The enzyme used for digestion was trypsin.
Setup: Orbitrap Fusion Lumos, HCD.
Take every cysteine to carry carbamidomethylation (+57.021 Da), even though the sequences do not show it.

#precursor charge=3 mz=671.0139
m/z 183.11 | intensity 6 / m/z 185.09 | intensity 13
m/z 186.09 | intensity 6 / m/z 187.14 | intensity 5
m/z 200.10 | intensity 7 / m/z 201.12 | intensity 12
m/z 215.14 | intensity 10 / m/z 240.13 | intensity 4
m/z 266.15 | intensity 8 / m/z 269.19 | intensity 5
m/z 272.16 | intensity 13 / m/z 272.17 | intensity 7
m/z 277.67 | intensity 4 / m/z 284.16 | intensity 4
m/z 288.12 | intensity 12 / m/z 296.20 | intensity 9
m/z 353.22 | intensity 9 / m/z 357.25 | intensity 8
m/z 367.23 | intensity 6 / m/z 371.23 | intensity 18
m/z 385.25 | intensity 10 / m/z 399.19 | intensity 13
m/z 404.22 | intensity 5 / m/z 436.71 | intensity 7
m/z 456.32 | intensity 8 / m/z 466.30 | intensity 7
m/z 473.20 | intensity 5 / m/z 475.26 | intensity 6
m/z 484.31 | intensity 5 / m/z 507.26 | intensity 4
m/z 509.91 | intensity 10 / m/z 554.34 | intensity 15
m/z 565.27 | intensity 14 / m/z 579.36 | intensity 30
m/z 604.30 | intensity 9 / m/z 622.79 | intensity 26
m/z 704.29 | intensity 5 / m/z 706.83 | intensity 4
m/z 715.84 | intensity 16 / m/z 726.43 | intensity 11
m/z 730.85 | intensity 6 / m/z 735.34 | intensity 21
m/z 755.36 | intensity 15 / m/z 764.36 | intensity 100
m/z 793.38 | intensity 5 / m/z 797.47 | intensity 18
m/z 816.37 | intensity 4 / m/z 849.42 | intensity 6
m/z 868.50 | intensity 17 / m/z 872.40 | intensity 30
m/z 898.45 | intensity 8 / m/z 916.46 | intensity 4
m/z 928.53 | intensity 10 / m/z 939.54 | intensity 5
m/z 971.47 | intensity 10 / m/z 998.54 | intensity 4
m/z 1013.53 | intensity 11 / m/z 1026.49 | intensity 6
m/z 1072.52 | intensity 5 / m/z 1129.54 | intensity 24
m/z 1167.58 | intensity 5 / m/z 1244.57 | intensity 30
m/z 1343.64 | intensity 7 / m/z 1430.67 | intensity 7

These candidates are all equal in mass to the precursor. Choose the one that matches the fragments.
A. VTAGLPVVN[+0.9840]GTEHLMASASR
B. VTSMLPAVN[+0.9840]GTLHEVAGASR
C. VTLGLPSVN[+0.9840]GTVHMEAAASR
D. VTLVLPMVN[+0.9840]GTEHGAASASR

VTLGLPSVN[+0.9840]GTVHMEAAASR, option C.

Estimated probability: 99%
Peaks accounted for: 404.22 y4 | 475.26 y5 | 604.30 y6 | 735.34 y7 | 872.40 y8 | 436.71 y8++ | 971.47 y9 | 1072.52 y10 | 1129.54 y11 | 565.27 y11++ | 1244.57 y12 | 622.79 y12++ | 1343.64 y13 | 1430.67 y14 | 715.84 y14++ | 764.36 y15++ | 849.42 y17++ | 201.12 b2 | 371.23 b4 | 484.31 b5 | 706.83 y14-H2O++ | 755.36 y15-H2O++ | 183.11 b2-H2O | 296.20 b3-H2O | 353.22 b4-H2O | 466.30 b5-H2O | 456.32 a5 | 185.09 int PS | 187.14 int TL-CO | 215.14 int TL | 266.15 int PSV-H2O | 272.16 int TLG | 284.16 int PSV | 385.25 int TLGL | 399.19 int PSVN[+0.9840]